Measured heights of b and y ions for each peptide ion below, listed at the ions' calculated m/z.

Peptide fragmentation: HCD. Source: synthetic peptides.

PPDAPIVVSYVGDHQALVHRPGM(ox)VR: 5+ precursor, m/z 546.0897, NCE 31
	175.1190: 120 = y1
	195.1128: 22 = b2
	310.1397: 57 = b3
	381.1768: 449 = b4
	434.7321: 42 = y7^2+
	472.9262: 115 = y12^3+
	478.2296: 172 = b5
	484.2664: 97 = y8^2+
	530.2757: 350 = y14^3+
	540.8084: 27 = y9^2+
	563.2985: 752 = y15^3+
	575.2970: 39 = y5
	576.3270: 121 = y10^2+
	591.3137: 1000 = b6
	617.6530: 376 = y16^3+
	640.3562: 177 = y11^2+
	646.6636: 975 = y17^3+
	679.6864: 292 = y18^3+
	690.3821: 725 = b7
	708.8857: 185 = y12^2+
	712.7092: 50 = y19^3+
	766.3992: 101 = y13^2+
	789.4505: 34 = b8
	794.9099: 476 = y14^2+
	844.4441: 262 = y15^2+
	925.9758: 88 = y16^2+
	969.4918: 65 = y17^2+

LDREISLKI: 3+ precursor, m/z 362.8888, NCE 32
	132.1019: 184 = y1
	229.1183: 51 = b2
	257.6346: 73 = b4^2+
	260.1969: 886 = y2
	357.6927: 19 = b6^2+
	373.2809: 63 = y3
	385.2194: 304 = b3
	429.7740: 39 = y7^2+
	460.3130: 213 = y4
	478.2822: 55 = b8^2+
	514.2620: 659 = b4
	627.3461: 71 = b5
	714.3781: 1000 = b6
	827.4622: 29 = b7

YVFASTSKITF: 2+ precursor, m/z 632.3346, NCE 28
	166.0863: 274 = y1
	263.1390: 1000 = b2
	267.1339: 338 = y2
	380.2180: 14 = y3
	392.2160: 5 = y7^2+
	410.2074: 286 = b3
	442.7292: 20 = b8^2+
	481.2445: 84 = b4
	501.2687: 79 = y9^2+
	508.3130: 62 = y4
	549.7951: 35 = b10^2+
	550.8030: 7 = y10^2+
	568.2766: 27 = b5
	595.3450: 98 = y5
	669.3243: 11 = b6
	696.3926: 122 = y6
	756.3563: 11 = b7
	783.4247: 379 = y7
	854.4618: 276 = y8
	884.4512: 56 = b8
	997.5353: 154 = b9
	1001.5302: 597 = y9
	1098.5830: 77 = b10
	1100.5986: 25 = y10

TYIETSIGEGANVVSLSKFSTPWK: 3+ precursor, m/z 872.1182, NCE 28
	147.1128: 122 = y1
	265.1183: 894 = b2
	378.2024: 209 = b3
	430.2449: 285 = y3
	507.2449: 174 = b4
	810.9409: 180 = y15^2+
	865.4302: 81 = b8
	875.4622: 192 = y16^2+
	903.9729: 1000 = y17^2+
	960.5149: 334 = y18^2+
	980.5200: 115 = y8
	994.4728: 119 = b9
	1004.0309: 449 = y19^2+
	1054.5548: 616 = y20^2+
	1119.0760: 319 = y21^2+
	1175.6180: 281 = y22^2+
	1180.6361: 456 = y10
	1279.7045: 258 = y11

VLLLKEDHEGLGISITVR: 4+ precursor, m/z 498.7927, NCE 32
	175.1190: 183 = y1
	188.1212: 14 = y3^2+
	213.1598: 308 = b2
	244.6632: 39 = y4^2+
	274.1874: 130 = y2
	288.1792: 13 = y5^2+
	326.2438: 147 = b3
	375.2350: 1000 = y3
	439.3279: 32 = b4
	474.7793: 11 = b8^2+
	488.3191: 280 = y4
	539.3006: 35 = b9^2+
	567.8113: 127 = b10^2+
	575.3511: 407 = y5
	624.3533: 85 = b11^2+
	652.8641: 328 = b12^2+
	709.4061: 56 = b13^2+
	752.9221: 53 = b14^2+
	948.5513: 14 = b8
	1077.5939: 27 = b9
	1304.7208: 13 = b12